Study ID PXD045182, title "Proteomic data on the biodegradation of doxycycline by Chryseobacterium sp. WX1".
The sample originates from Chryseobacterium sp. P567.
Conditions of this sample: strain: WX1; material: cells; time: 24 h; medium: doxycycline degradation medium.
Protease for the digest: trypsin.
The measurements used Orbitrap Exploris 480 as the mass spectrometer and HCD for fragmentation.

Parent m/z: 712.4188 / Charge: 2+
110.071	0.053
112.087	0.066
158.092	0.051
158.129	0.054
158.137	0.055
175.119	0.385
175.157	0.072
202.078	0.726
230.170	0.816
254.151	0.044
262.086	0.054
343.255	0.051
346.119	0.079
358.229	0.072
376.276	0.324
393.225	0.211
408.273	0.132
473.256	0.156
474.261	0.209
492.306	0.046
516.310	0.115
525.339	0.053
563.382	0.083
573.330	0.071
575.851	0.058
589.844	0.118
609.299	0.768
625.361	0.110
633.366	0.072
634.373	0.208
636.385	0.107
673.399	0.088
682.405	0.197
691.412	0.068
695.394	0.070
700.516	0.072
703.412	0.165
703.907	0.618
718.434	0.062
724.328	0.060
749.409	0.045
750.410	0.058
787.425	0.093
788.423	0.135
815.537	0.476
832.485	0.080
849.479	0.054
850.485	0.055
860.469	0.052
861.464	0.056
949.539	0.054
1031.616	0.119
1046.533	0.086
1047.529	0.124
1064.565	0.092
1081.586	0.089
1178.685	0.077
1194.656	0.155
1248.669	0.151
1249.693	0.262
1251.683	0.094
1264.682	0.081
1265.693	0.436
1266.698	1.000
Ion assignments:
m/z 175.12: y1
m/z 393.23: y3
m/z 609.30: y5
m/z 724.33: y6
m/z 1081.59: y7
m/z 343.26: b1
m/z 700.52: b2
m/z 815.54: b3
m/z 1031.62: b5
m/z 516.31: b5++
m/z 1178.69: b6
m/z 589.84: b6++
m/z 625.36: b7++
m/z 158.09: y1-NH3
m/z 1064.57: y7-NH3
m/z 703.41: precursor-H2O++
m/z 703.91: precursor-NH3++
m/z 112.09: immonium R-NH3
m/z 230.17: tag ion
Likeliest peptide: [TMT6plex]-IK[TMT6plex]DSEFAR
Estimated probability: 98%
Mods: a TMT 6/10/11-plex tag on the N-terminus and a TMT 6/10/11-plex tag on K2
Calculated monoisotopic mass: 1422.8237 Da
Matched intensity: 41%
Bonds covered: 6 of 7